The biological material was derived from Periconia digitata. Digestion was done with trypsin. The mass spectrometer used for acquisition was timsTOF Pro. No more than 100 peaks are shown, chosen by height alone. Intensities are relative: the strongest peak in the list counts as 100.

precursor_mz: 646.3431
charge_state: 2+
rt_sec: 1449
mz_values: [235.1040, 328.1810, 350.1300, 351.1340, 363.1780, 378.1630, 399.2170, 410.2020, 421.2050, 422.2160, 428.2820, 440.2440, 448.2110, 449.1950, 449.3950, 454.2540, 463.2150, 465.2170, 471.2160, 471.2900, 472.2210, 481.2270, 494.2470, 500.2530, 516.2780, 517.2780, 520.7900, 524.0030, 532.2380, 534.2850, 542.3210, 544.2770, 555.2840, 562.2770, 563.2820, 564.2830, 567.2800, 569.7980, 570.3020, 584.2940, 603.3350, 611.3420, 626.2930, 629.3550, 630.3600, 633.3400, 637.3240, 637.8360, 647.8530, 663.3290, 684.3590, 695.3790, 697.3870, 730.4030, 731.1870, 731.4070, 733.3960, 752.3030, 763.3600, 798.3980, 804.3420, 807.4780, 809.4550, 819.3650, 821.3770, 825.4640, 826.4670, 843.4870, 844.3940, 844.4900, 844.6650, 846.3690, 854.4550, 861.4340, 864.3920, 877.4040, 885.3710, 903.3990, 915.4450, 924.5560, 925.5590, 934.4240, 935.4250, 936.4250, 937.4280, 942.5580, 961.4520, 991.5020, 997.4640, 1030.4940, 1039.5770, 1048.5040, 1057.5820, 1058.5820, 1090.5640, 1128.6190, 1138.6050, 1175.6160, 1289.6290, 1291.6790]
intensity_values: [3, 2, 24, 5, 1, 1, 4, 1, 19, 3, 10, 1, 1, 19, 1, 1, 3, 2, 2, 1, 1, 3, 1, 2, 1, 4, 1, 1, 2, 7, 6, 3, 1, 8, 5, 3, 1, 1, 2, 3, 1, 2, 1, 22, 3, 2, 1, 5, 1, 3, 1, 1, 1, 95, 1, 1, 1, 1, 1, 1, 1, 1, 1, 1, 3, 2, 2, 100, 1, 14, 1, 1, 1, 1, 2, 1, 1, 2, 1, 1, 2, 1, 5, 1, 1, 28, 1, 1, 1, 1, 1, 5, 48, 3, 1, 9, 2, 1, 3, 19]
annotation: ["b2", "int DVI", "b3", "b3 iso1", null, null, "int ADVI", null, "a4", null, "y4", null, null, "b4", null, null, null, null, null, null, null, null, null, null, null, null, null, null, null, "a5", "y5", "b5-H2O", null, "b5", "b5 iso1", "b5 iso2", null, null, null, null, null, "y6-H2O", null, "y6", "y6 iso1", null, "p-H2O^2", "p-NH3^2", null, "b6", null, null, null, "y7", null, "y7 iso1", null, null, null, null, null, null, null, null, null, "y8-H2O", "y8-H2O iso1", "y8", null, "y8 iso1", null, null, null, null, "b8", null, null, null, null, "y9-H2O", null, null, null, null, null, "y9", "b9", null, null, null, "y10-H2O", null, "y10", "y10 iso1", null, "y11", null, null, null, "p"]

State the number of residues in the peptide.
12 residues long.

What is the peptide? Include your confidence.
1. YADVITSNPALK [99%]

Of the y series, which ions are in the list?
y4, y5, y6, y7, y8, y9, y10 and y11.

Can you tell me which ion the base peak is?
m/z 843.4870 is identified as y8, representing the last 8 residues (ITSNPALK), charge 1+.

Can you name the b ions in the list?
b2, b3, b4, b5, b6, b8 and b9.

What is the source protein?
nitric oxide dioxygenase (PDIGIT_LOCUS3741, A0A9W4U6J2), residues 34 to 45.